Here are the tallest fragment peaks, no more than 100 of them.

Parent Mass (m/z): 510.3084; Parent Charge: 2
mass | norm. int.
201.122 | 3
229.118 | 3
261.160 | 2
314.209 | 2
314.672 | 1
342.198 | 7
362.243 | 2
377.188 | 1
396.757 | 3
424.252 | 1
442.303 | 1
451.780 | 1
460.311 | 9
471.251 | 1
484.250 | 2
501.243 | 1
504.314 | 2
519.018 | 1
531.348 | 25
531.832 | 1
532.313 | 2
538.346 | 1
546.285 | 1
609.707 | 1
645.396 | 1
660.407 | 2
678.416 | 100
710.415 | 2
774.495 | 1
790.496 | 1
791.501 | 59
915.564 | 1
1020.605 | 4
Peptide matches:
  DIIFAVK[+86.0368]K (prob. 80%)
  DIIFAVKK[+86.0368] (prob. 5%)
Same sequence; the site is what is uncertain.
From protein: Pyruvate dehydrogenase E1 component subunit beta, mitochondrial (Pdhb, Q9D051)
Organism: Mus musculus
Peaks accounted for under the best match: a2 = 201.12; b2 = 229.12; int(IF) = 261.16; a3 = 314.21; b3 = 342.20; y3-H2O = 442.30; y3 = 460.31; y4 = 531.35; int(FAVK[+86.0368]) = 532.31; y5 = 678.42; y6 = 791.50

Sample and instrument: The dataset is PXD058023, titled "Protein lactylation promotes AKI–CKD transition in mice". Species sampled: Mus musculus. Recorded for this sample: material: kidney. enzyme=trypsin. Instrument: timsTOF Pro. Fragment m/z values are singly charged equivalents where a charge could be assigned, and as recorded otherwise.